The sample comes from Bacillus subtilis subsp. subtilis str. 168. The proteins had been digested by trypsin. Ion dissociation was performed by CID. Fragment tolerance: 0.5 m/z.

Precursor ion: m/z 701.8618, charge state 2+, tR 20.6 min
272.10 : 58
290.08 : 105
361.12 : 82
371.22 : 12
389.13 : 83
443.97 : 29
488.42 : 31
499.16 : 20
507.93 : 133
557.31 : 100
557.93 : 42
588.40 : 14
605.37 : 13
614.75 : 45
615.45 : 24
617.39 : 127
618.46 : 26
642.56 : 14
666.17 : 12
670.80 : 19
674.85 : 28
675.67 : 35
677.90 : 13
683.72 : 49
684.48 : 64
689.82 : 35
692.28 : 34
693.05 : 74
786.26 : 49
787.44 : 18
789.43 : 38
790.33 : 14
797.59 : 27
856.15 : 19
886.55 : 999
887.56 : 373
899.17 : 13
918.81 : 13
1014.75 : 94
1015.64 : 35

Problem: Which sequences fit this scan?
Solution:
  SSDVKPGDELTVR | high

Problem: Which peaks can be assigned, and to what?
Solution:
886.55 → y8
887.56 → y8 iso1
507.93 → y9²⁺
617.39 → y5
290.08 → b3
557.31 → y10²⁺
1014.75 → y9
389.13 → b4
361.12 → a4
693.05 → precursor-H2O²⁺
272.10 → b3-H2O
786.26 → b8
789.43 → y7
1015.64 → y9 iso1
488.42 → y4
443.97 → y8²⁺
618.46 → y5 iso1
787.44 → b8 iso1
790.33 → y7 iso1

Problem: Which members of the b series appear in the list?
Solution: b3, b4 and b8.

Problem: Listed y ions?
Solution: y4, y5, y7, y8, y9 and y10.

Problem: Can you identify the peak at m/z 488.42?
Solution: The peak at m/z 488.42 belongs to y4, i.e. the last 4 residues (LTVR), charge 1+.